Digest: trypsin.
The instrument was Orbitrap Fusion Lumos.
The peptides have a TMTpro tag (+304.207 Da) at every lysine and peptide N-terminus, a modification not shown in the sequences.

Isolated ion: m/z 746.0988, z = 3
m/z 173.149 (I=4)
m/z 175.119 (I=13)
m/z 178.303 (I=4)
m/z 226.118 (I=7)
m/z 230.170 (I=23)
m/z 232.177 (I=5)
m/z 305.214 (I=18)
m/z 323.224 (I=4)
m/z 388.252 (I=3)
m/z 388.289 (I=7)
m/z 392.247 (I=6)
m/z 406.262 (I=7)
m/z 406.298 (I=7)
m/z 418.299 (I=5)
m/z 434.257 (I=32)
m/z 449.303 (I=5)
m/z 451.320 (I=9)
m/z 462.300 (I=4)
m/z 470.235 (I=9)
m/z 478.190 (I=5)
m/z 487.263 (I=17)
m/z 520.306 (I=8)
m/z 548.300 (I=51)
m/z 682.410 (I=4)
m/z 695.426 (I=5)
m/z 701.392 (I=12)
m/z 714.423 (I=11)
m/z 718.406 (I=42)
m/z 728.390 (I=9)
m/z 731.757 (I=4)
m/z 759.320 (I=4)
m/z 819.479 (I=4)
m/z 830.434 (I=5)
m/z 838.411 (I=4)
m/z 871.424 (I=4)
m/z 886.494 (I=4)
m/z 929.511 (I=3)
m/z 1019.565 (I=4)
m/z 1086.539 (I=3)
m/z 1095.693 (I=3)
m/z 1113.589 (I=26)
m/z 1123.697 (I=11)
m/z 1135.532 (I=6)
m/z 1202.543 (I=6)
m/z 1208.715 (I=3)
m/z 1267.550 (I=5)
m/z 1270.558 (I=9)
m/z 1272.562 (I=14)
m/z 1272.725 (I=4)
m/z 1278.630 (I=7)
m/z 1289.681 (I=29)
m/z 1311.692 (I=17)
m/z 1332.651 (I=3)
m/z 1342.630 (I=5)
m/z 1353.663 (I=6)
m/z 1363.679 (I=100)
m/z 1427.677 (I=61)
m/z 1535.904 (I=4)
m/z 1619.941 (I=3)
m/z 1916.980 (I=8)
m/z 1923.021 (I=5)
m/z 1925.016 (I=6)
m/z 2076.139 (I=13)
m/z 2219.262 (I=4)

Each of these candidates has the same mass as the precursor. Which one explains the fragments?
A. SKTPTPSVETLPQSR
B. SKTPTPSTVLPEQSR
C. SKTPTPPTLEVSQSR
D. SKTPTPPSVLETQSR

Answer: A

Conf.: confident, 99%
Assignments:
m/z 1113.589: y10
m/z 305.214: intact tag
m/z 487.263: y4
m/z 1311.692: y12
m/z 175.119: y1
m/z 701.392: y6
m/z 1123.697: b5
m/z 470.235: y4-NH3
m/z 392.247: b1
m/z 830.434: y7
m/z 1535.904: b9
m/z 929.511: y8